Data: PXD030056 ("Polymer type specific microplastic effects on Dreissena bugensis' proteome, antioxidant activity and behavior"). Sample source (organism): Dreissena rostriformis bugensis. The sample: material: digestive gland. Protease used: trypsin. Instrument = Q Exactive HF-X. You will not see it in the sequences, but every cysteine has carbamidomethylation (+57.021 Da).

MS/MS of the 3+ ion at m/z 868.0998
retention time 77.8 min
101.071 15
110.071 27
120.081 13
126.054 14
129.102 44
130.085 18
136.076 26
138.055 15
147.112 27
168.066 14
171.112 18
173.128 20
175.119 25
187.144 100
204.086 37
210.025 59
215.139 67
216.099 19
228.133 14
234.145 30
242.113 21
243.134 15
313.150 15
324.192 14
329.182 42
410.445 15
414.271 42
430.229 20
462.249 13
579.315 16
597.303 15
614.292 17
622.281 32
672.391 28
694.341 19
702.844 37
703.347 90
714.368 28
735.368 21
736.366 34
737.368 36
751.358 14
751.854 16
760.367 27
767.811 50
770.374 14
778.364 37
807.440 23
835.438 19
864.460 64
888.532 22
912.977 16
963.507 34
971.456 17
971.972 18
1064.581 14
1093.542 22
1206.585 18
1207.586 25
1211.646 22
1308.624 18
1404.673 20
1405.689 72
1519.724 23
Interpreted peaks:
101.071: Q immonium
110.071: H immonium
120.081: F immonium
129.102: y1-H2O
130.085: y1-NH3
147.112: y1
597.303: y7
714.368: b6-CH4SO
735.368: y15-NH3^2+
760.367: b6-H2O
778.364: b6
807.440: y9
864.460: y10
912.977: y19^2+
1064.581: y12
1211.646: y13
First choice: HKDM[Oxidation]HIPGSPFQFTVGPIAGGGAHK
Assignment confidence: high, 90%
Chemical formula: C117H176N34O32S; Calculated mass: 2601.2911 Da; Error: -5.2 ppm; Backbone bonds with an ion: 7 of 24; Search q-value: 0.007; Neutral mass: 2601.278 Da